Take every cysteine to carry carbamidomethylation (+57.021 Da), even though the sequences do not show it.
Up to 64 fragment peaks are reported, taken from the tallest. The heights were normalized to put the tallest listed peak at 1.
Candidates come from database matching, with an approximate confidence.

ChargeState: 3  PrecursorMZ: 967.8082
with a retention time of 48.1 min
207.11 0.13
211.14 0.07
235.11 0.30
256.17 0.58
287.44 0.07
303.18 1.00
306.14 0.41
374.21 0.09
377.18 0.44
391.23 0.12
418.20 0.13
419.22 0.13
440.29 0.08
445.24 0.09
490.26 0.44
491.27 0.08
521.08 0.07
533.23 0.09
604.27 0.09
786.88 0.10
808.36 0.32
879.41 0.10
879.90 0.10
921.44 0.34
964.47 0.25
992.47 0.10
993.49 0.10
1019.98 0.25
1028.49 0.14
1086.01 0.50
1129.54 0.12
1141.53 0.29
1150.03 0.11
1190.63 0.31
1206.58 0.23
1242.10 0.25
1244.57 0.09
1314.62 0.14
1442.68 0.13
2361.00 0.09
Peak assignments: 303.18 (y2); 418.20 (y3); 533.23 (y4); 604.27 (y5); 808.36 (y7); 921.44 (y8); 992.47 (y9); 1129.54 (y10); 1314.62 (y12); 1442.68 (y13); 879.41 (y16^2); 964.47 (y18^2); 1028.49 (y19^2); 1086.01 (y20^2); 1150.03 (y21^2); 1206.58 (y22^2); 1242.10 (y23^2); 256.17 (b3); 419.22 (b4); 490.26 (b5); 1019.98 (y19-17^2); 1141.53 (y21-17^2); 391.23 (a4); 207.11 (int. AY-28); 235.11 (int. AY); 306.14 (int. AAY); 377.18 (int. AAYA)
Rank 1: IAAYALQDQGLDTVQANHALGFADDQR - 99%
Calculated mass: 2900.4053 Da; Precursor error: -0.9 ppm; Matched intensity: 84%; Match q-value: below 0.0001; From protein: Multifunctional fusion protein (ribA, A0A0H3C6U2); Stretches of unproven order: I1-A3, G10-L11, D12-V14, A16-N17, G21-F22, Q26-R27

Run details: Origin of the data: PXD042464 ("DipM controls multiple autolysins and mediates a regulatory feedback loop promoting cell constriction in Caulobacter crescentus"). Material from Caulobacter vibrioides was analysed. Recorded for this sample: strain: NA1000 derivative; material: cells; extract: anti-FLAG co-immunoprecipitation after formaldehyde crosslinking. Protease used: trypsin. Mass spectrometer: Q Exactive Plus. Fragmentation method: HCD.